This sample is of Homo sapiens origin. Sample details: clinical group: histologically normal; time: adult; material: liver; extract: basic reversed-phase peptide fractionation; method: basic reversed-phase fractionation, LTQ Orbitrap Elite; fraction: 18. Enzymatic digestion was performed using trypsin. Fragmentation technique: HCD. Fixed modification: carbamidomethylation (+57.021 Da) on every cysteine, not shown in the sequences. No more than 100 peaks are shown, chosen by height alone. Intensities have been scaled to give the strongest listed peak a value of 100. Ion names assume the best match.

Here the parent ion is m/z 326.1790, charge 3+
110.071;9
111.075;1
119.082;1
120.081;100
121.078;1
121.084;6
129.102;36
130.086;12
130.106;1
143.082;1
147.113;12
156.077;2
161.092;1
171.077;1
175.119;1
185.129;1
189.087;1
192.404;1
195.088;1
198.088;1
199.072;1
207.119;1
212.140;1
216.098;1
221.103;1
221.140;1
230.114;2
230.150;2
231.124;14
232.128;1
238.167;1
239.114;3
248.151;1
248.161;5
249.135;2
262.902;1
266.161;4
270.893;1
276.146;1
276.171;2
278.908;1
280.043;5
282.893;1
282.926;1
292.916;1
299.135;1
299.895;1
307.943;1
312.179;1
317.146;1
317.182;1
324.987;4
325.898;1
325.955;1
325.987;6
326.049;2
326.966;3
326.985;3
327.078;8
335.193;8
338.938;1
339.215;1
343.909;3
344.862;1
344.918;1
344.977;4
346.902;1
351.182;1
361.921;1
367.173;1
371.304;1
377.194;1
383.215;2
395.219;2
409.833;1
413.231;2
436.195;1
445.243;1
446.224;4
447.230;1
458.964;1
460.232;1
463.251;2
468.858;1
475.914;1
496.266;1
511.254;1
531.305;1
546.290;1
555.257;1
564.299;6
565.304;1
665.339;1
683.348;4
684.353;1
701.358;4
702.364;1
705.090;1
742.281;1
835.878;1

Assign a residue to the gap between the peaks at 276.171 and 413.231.
Gap 137.060: histidine (H), residue mass 137.059.

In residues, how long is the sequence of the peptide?
Its length is 8 residues.

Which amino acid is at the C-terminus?
The residue is lysine (K).

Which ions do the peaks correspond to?
110.071 = immonium H; 111.075 = immonium H M+1; 120.081 = immonium F; 121.084 = immonium F M+1; 129.102 = y1-H2O; 130.086 = y1-NH3; 130.106 = y1-H2O M+1; 147.113 = y1; 161.092 = int ST-CO; 171.077 = int ST-H2O; 189.087 = int ST; 198.088 = int QS-H2O; 207.119 = b3(2+); 216.098 = int QS; 221.103 = int HT-H2O; 230.114 = int TQ; 230.150 = y2-H2O; 238.167 = int KH-CO; 239.114 = int HT; 248.161 = y2; 266.161 = int KH; 276.171 = b2; 299.135 = int TQS-H2O; 317.146 = int TQS; 317.182 = y3-H2O; 335.193 = y3; 351.182 = y6(2+); 367.173 = int HTQ; 395.219 = b3-H2O; 413.231 = b3; 445.243 = y4-H2O; 446.224 = y4-NH3; 447.230 = y4-NH3 M+1; 463.251 = y4; 496.266 = b4-H2O; 546.290 = y5-H2O; 564.299 = y5; 565.304 = y5 M+1; 683.348 = y6-H2O; 684.353 = y6-H2O M+1; 701.358 = y6; 702.364 = y6 M+1

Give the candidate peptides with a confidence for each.
FKHTQSTK - 99%

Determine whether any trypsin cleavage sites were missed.
1 left uncut: after K2.

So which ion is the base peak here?
The peak at m/z 120.081 comes from immonium F, that is, the immonium ion of phenylalanine.

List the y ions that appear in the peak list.
y1, y2, y3, y4, y5 and y6.